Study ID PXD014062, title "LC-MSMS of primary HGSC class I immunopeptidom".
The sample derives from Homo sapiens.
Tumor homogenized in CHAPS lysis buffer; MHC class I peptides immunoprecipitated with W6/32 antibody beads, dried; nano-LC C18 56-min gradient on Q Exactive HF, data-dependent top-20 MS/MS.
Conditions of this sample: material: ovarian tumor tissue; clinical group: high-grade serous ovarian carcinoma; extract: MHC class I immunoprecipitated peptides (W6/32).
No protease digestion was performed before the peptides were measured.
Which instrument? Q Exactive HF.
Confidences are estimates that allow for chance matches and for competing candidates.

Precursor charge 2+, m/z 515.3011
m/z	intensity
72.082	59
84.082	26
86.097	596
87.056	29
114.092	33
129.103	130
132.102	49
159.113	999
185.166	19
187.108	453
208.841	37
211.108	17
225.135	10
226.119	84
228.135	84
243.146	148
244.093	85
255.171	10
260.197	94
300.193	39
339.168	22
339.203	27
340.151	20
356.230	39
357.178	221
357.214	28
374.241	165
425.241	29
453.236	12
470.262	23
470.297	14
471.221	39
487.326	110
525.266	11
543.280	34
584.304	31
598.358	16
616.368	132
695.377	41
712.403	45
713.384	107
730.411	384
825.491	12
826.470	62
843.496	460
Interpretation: SVINEINKI [0.99]
Modifications: none
Chemical formula: C45H80N12O15
Explained intensity: 91%
Bonds covered: 7 of 8
Measured neutral mass: 1028.588 Da
Residues whose order the peaks leave open: S1-V2
Fragment ions:
159.113,a2
86.097,imm. L/I
843.496,y7
187.108,b2
730.411,y6
357.178,INE internal
374.241,y3
243.146,NK internal
616.368,y5
487.326,y4
713.384,y6-NH3
260.197,y2
244.093,NE internal
228.135,IN internal
826.470,y7-NH3
72.082,imm. V
132.102,y1
712.403,y6-H2O
300.193,b3
471.221,NEIN internal
356.230,y3-H2O
543.280,b5
114.092,y1-H2O
87.056,imm. N
357.214,y3-NH3
84.082,imm. K-NH3
470.262,INEI internal
339.168,INE-H2O internal
598.358,y5-H2O
470.297,y4-NH3
825.491,y7-H2O
525.266,b5-H2O